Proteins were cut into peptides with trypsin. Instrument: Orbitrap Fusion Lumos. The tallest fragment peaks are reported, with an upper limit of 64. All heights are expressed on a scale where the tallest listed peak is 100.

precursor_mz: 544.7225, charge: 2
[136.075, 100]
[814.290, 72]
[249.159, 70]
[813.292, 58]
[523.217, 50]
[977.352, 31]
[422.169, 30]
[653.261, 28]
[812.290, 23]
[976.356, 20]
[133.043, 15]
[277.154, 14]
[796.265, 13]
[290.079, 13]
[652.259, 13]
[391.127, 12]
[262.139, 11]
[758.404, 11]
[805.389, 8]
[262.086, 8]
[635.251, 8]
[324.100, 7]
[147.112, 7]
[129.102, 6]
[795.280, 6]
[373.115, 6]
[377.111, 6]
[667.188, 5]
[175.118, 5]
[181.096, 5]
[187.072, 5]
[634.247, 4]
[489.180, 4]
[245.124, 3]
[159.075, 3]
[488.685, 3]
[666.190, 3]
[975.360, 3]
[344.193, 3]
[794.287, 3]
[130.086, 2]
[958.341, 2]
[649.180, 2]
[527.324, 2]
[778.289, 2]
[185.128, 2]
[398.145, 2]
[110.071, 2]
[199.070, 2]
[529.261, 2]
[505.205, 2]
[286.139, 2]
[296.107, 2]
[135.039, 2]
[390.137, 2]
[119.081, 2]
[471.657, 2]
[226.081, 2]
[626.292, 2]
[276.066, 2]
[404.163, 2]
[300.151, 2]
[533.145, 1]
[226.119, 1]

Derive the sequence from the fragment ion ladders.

Precursor m/z 544.7225 at 2+ works out to 1087.430 Da neutral mass.

y ions in order from the C-terminus, measured from water plus a proton (19.018):
y1 147.112: +128.094 = K
y2 262.139: +115.027 = D
y3 422.169: +160.030 = C(+57.02)
y4 523.217: +101.048 = T
y5 652.259: +129.042 = E
y6 812.290: +160.031 = C(+57.02)
y7 975.360: +163.070 = Y
Difference between MH+ and the last y ion: 113.08 = L/I

Matched peptide: LYC[Carbamidomethyl]ETC[Carbamidomethyl]DK. Calculated mass: 1087.431 Da. Telling L from I takes more than these masses.

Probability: 99%
Assignments: 129.102 (y(1)-H2O), 130.086 (y(1)-NH3), 133.043 (imm. C(cam)), 136.075 (imm. Y), 147.112 (y(1)), 249.159 (a(2)), 262.086 (int(TC[Carbamidomethyl])), 262.139 (y(2)), 276.066 (int(C[Carbamidomethyl]D)), 277.154 (b(2)), 290.079 (int(C[Carbamidomethyl]E)), 296.107 (int(YC[Carbamidomethyl]-CO)), 324.100 (int(YC[Carbamidomethyl])), 373.115 (int(C[Carbamidomethyl]ET-H2O)), 377.111 (int(TC[Carbamidomethyl]D)), 391.127 (int(C[Carbamidomethyl]ET)), 404.163 (y(3)-H2O), 422.169 (y(3)), 505.205 (y(4)-H2O), 523.217 (y(4)), 634.247 (y(5)-H2O), 652.259 (y(5)), 812.290 (y(6)), 975.360 (y(7))